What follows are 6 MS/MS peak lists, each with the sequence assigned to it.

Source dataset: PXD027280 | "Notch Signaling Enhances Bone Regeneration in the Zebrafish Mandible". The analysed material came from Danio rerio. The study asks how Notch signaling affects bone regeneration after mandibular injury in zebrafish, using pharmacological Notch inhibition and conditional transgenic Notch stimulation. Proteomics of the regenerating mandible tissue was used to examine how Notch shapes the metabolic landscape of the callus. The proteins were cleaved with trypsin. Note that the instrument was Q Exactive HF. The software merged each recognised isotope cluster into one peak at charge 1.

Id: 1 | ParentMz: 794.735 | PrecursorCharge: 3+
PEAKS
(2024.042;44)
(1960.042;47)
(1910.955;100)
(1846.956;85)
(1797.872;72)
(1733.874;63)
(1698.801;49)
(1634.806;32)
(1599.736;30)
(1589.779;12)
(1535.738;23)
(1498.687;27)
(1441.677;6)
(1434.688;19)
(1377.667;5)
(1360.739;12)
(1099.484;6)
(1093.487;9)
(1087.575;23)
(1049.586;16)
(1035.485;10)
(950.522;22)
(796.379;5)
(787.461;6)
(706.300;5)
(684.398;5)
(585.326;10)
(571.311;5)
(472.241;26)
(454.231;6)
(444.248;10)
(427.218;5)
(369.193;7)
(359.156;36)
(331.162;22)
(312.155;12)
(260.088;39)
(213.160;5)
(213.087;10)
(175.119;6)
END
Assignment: SGDVIIVVTGWRPGSGYTNTM(ox)R (prob. 0.85) / SGDVIIVVTGWRP(ox)GSGYTNTMR (prob. 0.05)
Too few site-determining ions to place the modification firmly.
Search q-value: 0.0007 | Species: Danio rerio
Peak annotations (first sequence): 175.119: y1 | 213.160: int VI | 260.088: b3 | 331.162: a4 | 359.156: b4 | 444.248: a5 | 454.231: b5-H2O | 472.241: b5 | 585.326: b6 | 684.398: b7 | 1035.485: y10-CH4SO | 1099.484: y10 | 1377.667: y12-CH4SO | 1434.688: y13-CH4SO | 1441.677: y12 | 1498.687: y13 | 1535.738: y14-CH4SO | 1599.736: y14 | 1634.806: y15-CH4SO | 1698.801: y15 | 1733.874: y16-CH4SO | 1797.872: y16 | 1846.956: y17-CH4SO | 1910.955: y17 | 1960.042: y18-CH4SO | 2024.042: y18

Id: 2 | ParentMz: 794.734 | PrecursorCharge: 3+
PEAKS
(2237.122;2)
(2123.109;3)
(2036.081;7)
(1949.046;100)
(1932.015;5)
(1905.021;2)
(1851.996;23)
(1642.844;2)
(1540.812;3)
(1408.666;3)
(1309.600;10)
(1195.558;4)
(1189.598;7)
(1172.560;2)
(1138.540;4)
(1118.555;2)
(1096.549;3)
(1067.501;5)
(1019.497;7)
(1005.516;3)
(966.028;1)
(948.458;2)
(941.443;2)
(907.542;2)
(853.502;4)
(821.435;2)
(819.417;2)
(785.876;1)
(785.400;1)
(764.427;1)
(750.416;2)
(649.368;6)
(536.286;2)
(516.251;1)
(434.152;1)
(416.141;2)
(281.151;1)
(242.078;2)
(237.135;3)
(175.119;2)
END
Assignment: GSDSSPPLTGEITTADNITPPRR (prob. 0.90)
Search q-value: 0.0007 | Species: Danio rerio
Peak annotations: 175.119: y1 | 242.078: b3-H2O | 416.141: b5-H2O | 434.152: b5 | 821.435: y15++ | 853.502: y7 | 966.028: y18-H2O++ | 1540.812: y14 | 1851.996: y17 | 1932.015: y18-NH3 | 1949.046: y18 | 2036.081: y19 | 2123.109: y20

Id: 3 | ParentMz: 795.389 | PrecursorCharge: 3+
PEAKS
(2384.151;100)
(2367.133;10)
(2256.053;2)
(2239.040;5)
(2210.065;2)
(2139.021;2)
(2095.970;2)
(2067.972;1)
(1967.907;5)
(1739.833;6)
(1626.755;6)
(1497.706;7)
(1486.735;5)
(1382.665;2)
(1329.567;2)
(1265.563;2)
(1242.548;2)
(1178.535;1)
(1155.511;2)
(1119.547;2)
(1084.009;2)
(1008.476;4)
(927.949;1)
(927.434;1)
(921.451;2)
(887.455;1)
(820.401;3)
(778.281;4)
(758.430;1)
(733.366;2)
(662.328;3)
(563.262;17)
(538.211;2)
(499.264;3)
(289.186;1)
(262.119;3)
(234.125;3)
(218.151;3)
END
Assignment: RQAQQERDELQDEINNQAAK (prob. 0.90)
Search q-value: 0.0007 | Species: Danio rerio
Peak annotations: 218.151: y2 | 234.125: b4-NH3++ | 289.186: y3 | 758.430: y7 | 887.455: y8 | 927.434: b15++ | 1084.009: b18++ | 1119.547: b19++ | 1382.665: b11 | 1497.706: b12 | 1626.755: b13 | 1739.833: b14 | 1967.907: b16 | 2067.972: a17 | 2095.970: b17 | 2210.065: y19-H2O | 2384.151: precursor

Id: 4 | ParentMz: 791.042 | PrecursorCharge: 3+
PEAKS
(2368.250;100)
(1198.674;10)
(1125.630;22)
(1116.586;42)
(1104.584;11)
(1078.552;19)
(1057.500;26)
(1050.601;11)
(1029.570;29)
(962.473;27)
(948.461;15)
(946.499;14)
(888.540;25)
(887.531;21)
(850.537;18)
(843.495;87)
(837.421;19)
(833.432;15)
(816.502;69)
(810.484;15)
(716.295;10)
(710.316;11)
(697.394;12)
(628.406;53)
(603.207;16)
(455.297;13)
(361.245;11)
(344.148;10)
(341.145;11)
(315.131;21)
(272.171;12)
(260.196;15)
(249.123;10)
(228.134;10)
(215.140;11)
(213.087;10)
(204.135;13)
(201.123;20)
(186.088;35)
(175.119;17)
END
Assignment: NAEFTFETEDASWSQGPLTLK (prob. 0.90)
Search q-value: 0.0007 | Species: Danio rerio
Peak annotations: 186.088: b2 | 260.196: y2 | 315.131: b3 | 361.245: y3 | 628.406: y6 | 710.316: b6 | 843.495: y8 | 1029.570: y9 | 1116.586: y10

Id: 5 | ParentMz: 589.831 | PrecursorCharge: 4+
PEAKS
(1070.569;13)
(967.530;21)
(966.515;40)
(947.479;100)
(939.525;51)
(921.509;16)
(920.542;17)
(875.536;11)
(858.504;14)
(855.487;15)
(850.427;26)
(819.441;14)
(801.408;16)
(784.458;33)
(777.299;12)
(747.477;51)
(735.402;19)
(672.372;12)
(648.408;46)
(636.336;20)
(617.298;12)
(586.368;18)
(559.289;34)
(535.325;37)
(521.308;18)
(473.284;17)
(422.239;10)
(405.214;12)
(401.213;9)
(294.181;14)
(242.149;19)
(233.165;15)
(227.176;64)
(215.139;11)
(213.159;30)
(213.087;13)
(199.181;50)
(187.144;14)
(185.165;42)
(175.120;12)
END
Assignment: LIIPSLSRPTISMPDVDFNLK (prob. 0.90)
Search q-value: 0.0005 | Species: Danio rerio
Peak annotations: 199.181: a2 | 227.176: b2 | 521.308: y4 | 636.336: y5 | 735.402: y6 | 850.427: y7 | 947.479: y8

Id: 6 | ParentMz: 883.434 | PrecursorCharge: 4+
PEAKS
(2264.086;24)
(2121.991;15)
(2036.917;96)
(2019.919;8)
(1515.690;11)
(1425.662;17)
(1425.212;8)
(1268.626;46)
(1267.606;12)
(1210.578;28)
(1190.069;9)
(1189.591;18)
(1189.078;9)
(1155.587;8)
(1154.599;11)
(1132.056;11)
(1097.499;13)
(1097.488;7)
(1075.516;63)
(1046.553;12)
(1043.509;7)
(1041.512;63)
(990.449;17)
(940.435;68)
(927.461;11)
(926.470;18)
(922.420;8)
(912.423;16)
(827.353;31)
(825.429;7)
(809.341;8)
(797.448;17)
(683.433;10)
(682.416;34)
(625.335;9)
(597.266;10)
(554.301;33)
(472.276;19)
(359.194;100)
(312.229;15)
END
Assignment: AESHTATEIPAEFC(cam)HGIQGILNLDEDPILPDK (prob. 0.90)
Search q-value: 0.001 | Species: Danio rerio
Peak annotations: 359.194: y3 | 472.276: y4 | 597.266: b6 | 682.416: y6 | 797.448: y7 | 809.341: b8-H2O | 827.353: b8 | 922.420: b9-H2O | 926.470: y8 | 940.435: b9 | 990.449: b18++ | 1041.512: y9 | 1075.516: b20++ | 1132.056: b21++ | 1154.599: y10 | 1189.078: b22++ | 1268.626: y11 | 2019.919: b19-NH3 | 2036.917: b19